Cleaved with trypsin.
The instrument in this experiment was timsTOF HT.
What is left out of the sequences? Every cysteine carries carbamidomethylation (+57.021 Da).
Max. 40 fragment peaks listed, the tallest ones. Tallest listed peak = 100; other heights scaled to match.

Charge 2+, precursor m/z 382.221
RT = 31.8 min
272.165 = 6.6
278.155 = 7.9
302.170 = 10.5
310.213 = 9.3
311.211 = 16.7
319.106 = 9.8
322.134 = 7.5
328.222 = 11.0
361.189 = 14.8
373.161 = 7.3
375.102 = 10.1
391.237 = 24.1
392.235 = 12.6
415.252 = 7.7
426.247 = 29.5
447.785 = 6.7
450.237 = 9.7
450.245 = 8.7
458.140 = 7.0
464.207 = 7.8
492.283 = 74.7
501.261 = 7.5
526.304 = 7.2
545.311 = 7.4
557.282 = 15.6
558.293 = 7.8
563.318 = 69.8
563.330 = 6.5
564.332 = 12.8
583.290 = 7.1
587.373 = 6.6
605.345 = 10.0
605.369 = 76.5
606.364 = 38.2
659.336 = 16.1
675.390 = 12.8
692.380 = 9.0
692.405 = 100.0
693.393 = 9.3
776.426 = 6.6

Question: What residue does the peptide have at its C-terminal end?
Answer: Residue: lysine (K).

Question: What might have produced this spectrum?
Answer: ASLTLMK - 0.99

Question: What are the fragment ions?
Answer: 272.165 is b3; 278.155 is y2; 302.170 is internal SLT; 310.213 is internal LTL-H2O; 328.222 is internal LTL; 391.237 is y3; 492.283 is y4; 605.369 is y5; 692.405 is y6

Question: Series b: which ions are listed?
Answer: b3.

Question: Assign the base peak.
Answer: Ion y6 is the peak at m/z 692.405: the last 6 residues (SLTLMK), charge 1+.

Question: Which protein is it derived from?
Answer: MoxR family ATPase (NEF87_004460, A0ABY6HXC1), residues 254 to 260.